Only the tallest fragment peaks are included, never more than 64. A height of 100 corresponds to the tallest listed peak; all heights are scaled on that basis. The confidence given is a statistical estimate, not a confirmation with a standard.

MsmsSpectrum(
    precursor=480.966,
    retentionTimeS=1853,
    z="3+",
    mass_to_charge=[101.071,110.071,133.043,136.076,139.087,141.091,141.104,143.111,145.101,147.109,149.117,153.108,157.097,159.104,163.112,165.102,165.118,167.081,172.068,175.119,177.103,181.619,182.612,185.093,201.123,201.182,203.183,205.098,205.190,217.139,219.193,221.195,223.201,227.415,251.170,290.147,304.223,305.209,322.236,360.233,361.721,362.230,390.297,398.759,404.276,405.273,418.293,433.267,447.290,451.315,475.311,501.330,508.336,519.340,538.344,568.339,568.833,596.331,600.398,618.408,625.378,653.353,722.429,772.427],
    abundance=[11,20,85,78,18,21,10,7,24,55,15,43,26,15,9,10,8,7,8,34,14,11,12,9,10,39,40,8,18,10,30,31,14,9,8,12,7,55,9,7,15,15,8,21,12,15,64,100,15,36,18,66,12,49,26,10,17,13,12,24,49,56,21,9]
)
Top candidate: (+304.21)-ITVTPSSK(+304.21)
P(correct): 99%
Mods: an iTRAQ 8-plex tag on the N-terminus and an iTRAQ 8-plex tag on K8 | Theoretical neutral mass: 1439.8809 Da | Intensity explained: 28% | Backbone bonds with an ion: 7 of 7 | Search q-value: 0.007 | Observed mass: 1439.876 Da | Order not fixed by the main ion series: none
Marked peaks: y1 451.315, y2 538.344, y3 625.378, y4 722.429, y4++ 361.721, b1 418.293, b2 519.340, b3 618.408, b2-H2O 501.330, b3-H2O 600.398, a1 390.297, tag ion 305.209

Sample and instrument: The sample material stems from Capra hircus. Sample details: strain: Anhui white goat; material: ovary; itraq mix: prepubertal and pubertal ovaries. Protease for the digest: trypsin. For these measurements the instrument was Q Exactive HF.